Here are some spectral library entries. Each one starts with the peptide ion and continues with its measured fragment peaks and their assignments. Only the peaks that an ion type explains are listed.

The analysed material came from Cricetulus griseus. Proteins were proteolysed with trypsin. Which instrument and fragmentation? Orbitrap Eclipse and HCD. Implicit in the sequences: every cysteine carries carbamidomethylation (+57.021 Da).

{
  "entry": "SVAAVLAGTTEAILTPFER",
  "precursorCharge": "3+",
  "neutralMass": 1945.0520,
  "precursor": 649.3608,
  "masses": [157.133,159.113,171.113,175.119,185.128,187.108,187.144,199.180,213.160,215.139,227.176,242.150,258.145,274.645,301.187,311.172,325.169,329.182,355.234,410.240,428.250,451.231,523.325,541.336,548.284,744.399,762.416,770.441,853.475,875.500,928.518,946.537,1000.540,1053.556,1057.563,1075.577,1176.628,1334.691],
  "heights": [57,496,57,342,46,383,54,78,62,99,84,170,404,134,69,158,52,305,54,144,192,51,111,78,856,83,1000,62,75,358,53,396,57,85,64,126,83,112],
  "assignment": ["internal LA-CO","a(2)","internal VA","y(1)","internal LA","b(2)","internal LT-CO","internal IL-CO","internal VL","internal LT","internal IL","internal VAA","b(3)","y(4)²⁺","a(4)","b(4)-H2O","y(5)²⁺","b(4)","internal AAVL","b(5)-H2O","b(5)","y(3)","b(6)-H2O","b(6)","y(4)","y(6)-H2O","y(6)","b(9)","b(10)-H2O","y(7)","y(8)-H2O","y(8)","b(11)","b(12)-H2O","y(9)-H2O","y(9)","y(10)","y(12)"]
}
ID confidence: almost certain, 99%

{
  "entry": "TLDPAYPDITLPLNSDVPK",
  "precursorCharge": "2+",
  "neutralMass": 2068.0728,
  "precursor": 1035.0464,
  "masses": [169.097,183.149,185.091,187.144,197.128,211.144,213.086,215.138,229.118,244.165,284.124,325.187,326.171,330.166,332.160,409.209,427.218,447.187,480.244,498.256,527.246,540.302,544.240,545.295,626.315,633.324,643.310,657.323,659.337,661.319,704.888,786.419,786.921,869.473,982.556,1083.603,1196.688,1311.718,1390.759,1391.752,1408.769,1571.830,1739.926],
  "heights": [204,49,36,54,23,46,134,55,20,135,216,29,94,106,176,60,64,44,44,145,84,41,25,32,73,40,108,38,40,365,34,34,56,430,84,155,81,50,21,63,1000,71,24],
  "assignment": ["internal PA","internal LP-CO","internal DP-CO","a(2)","b(2)-H2O","internal LP","internal DP","b(2)","internal LD","y(2)","internal DPA","internal PLN","internal LDP","b(3)","internal PAY","b(4)-H2O","b(4)","internal DPAY","b(5)-H2O","b(5)","internal PLNSD","internal PDITL","internal PAYPD","y(5)","internal PLNSDV","a(6)","b(6)-H2O","internal PAYPDI","y(6)","b(6)","y(13)²⁺","y(14)²⁺","y(14)²⁺ M+1","y(8)","y(9)","y(10)","y(11)","y(12)","y(13)-H2O","y(13)-NH3","y(13)","y(14)","y(16)"]
}
ID confidence: almost certain, 99%

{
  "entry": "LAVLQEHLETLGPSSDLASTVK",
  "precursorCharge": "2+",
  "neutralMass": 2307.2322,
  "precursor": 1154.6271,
  "masses": [185.128,213.160,242.114,242.150,246.181,251.151,258.109,267.109,284.197,341.219,347.230,369.287,371.193,380.194,387.152,395.169,397.282,412.256,416.251,434.262,500.236,505.299,508.253,525.341,571.274,618.383,654.384,733.410,763.448,791.442,820.442,827.937,845.937,876.532,892.459,902.481,904.527,907.474,937.995,947.485,956.488,956.989,1004.528,1013.030,1033.570,1043.541,1061.550,1116.607,1134.619,1145.620,1146.121,1174.633,1219.706,1229.692,1247.702,1257.668,1275.682,1304.723,1386.712,1404.725,1517.809,1636.856,1654.868,1690.868,1691.869,1765.895,1783.911,1803.955,1874.987,1894.948,1911.969,1912.972],
  "heights": [220,42,43,74,180,49,45,62,462,59,190,77,74,70,139,46,138,44,42,410,41,236,66,81,42,326,150,66,219,506,87,111,84,138,47,36,463,36,38,58,56,77,399,118,496,62,1000,258,324,126,327,290,54,318,357,39,408,356,89,504,322,37,330,135,157,41,164,56,85,45,61,81],
  "assignment": ["b(2)","internal VL","internal GPS","internal LQ","y(2)","internal HL","internal QE","internal EH","b(3)","internal VLQ","y(3)","a(4)","internal LQE","internal EHL","internal PSSD","internal QEH","b(4)","internal AVLQ","y(4)-H2O","y(4)","internal PSSDL","y(5)","internal LQEH","b(5)","internal PSSDLA","y(6)","b(6)","y(7)","a(7)","b(7)","y(8)","y(16)²⁺","b(16)²⁺","a(8)","y(17)²⁺","b(17)²⁺","b(8)","y(9)","b(18)²⁺","y(18)-H2O²⁺","y(18)²⁺","y(18)²⁺ M+1","y(10)","y(19)²⁺","b(9)","y(11)-H2O","y(11)","b(10)-H2O","b(10)","prec-H2O²⁺","prec-NH3²⁺","y(12)","a(11)","b(11)-H2O","b(11)","y(13)-H2O","y(13)","b(12)","y(14)-H2O","y(14)","y(15)","y(16)-H2O","y(16)","b(16)","b(16) M+1","y(17)-H2O","y(17)","b(17)","b(18)","y(18)-NH3","y(18)","y(18) M+1"]
}
ID confidence: almost certain, 99%